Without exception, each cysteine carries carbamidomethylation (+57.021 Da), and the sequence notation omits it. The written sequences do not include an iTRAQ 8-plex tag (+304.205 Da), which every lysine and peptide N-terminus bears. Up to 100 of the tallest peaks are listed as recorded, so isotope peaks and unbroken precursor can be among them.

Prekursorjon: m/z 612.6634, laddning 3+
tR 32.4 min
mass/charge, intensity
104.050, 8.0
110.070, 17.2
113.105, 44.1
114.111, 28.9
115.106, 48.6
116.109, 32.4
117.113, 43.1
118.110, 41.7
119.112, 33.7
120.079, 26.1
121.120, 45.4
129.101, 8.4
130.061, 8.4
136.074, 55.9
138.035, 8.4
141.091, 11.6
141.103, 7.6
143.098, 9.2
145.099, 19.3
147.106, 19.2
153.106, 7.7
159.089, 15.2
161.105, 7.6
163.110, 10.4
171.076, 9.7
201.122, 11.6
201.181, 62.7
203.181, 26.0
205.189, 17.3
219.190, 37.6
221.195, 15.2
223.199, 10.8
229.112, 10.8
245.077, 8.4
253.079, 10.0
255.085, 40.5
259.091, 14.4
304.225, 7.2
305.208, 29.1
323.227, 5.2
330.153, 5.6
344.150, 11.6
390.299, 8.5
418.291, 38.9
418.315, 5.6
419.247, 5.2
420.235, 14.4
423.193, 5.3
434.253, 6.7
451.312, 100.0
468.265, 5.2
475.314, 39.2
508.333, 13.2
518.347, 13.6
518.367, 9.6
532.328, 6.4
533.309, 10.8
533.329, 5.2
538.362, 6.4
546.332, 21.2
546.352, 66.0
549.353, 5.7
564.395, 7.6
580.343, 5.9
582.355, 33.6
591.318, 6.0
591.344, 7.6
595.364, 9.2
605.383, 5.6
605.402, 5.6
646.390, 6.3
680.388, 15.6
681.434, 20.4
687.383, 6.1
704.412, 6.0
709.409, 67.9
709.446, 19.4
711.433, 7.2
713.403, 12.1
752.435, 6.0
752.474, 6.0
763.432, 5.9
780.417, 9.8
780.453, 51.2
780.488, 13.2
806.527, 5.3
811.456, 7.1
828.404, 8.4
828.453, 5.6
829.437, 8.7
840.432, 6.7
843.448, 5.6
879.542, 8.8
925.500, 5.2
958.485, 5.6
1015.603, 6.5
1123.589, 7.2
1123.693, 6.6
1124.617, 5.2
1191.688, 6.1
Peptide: IGAYAVEDMMK, probability 99%
Mods: only the fixed ones
Chemical formula: C67[13C]14H134N18[15N]2O23S2
Calculated mass: 1834.9783 Da
Precursor error: -5.4 ppm
Explained intensity: 48%
Protein match: Porphobilinogen deaminase, chloroplastic (Ahy_A03g016181, A0A445E2G8)
Protein positions: 325-335
Peak annotations: 451.312 y1; 582.355 y2; 713.403 y3; 418.291 b1; 475.314 b2; 546.352 b3; 709.409 b4; 780.453 b5; 879.542 b6; 1123.589 b8; 390.299 a1; 518.367 a3; 104.050 imm. M; 136.074 imm. Y; 113.105 reporter; 114.111 reporter; 115.106 reporter; 116.109 reporter; 117.113 reporter; 118.110 reporter; 119.112 reporter; 121.120 reporter

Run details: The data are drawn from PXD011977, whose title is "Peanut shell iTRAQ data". This sample is of Arachis hypogaea origin. Sample conditions: run type: fraction series; material: shell; extract: high-pH reversed-phase peptide fraction; itraq channels: mixed treatment conditions. Peptides were produced with trypsin as the protease. Spectrometer: TripleTOF 5600.